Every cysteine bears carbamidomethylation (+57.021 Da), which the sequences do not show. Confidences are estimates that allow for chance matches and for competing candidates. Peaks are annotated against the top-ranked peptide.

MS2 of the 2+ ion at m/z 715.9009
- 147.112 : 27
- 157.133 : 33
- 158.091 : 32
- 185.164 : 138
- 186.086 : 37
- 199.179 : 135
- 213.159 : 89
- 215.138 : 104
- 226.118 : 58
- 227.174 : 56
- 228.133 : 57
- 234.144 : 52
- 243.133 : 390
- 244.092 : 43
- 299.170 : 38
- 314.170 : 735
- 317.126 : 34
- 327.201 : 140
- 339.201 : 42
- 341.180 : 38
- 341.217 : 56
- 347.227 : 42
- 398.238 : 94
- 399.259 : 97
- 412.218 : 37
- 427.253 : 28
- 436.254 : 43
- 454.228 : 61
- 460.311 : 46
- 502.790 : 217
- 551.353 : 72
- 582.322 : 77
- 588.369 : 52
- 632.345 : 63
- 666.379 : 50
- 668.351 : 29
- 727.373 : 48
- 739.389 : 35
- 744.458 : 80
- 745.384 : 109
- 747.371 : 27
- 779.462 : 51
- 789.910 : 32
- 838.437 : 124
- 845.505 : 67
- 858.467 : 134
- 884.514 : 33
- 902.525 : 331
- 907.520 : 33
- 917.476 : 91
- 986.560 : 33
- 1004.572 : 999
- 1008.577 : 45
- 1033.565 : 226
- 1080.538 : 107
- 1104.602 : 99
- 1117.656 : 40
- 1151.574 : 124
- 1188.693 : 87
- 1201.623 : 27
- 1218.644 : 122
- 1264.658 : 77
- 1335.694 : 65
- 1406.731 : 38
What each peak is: y9 902.53, y10 1033.57, b3 327.20, a2 185.16, y12 1218.64, y11 1104.60, b4 398.24, b2 213.16, y7 744.46, y8 845.51, int VQL 341.22, y5 588.37, y2 234.14, y4 460.31, y3 347.23, int LNA 299.17, int NAM 317.13, y9-H2O 884.51, y1 147.11, y12-NH3 1201.62
Top hit: VLNAMGTGVQLLSK, confident, 99%
PTMs: none
Formula: C62H111N17O19S
Calculated mass: 1429.7963 Da
Intensity explained: 27%

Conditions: Cleaved with trypsin. Instrument used: Orbitrap Fusion Lumos. Fragmentation used: HCD.